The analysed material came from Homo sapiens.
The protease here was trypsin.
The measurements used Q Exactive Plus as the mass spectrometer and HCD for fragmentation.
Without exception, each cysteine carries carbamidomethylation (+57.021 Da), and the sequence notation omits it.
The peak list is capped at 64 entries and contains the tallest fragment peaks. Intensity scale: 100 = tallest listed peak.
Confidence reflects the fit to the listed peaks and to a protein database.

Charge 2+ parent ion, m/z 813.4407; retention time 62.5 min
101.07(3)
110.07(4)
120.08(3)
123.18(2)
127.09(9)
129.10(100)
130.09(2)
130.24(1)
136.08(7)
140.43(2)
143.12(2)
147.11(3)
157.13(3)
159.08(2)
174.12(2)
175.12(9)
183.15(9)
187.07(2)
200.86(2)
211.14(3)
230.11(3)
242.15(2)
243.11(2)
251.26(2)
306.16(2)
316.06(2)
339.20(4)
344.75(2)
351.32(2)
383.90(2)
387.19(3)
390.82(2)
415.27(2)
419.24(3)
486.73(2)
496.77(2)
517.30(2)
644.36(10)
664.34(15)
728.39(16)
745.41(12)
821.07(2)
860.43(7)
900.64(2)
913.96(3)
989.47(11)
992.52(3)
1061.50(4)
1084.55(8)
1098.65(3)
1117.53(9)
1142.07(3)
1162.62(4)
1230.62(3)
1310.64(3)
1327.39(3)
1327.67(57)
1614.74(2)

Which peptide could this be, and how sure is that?
GLKPLQEDTPQLMR
Estimated probability: 0.99

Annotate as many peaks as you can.
imm Q 101.07; a2 143.12; y1 175.12; PL-28 internal 183.15; PL internal 211.14; LQ internal 242.15; y2 306.16; PLQ internal 339.20; y3 419.24; y8-17(2+) 486.73; y5 644.36; y11(2+) 664.34; y12(2+) 728.39; y6 745.41; y7 860.43; y8 989.47; y9 1117.53; y10 1230.62; y11-17 1310.64; y11 1327.67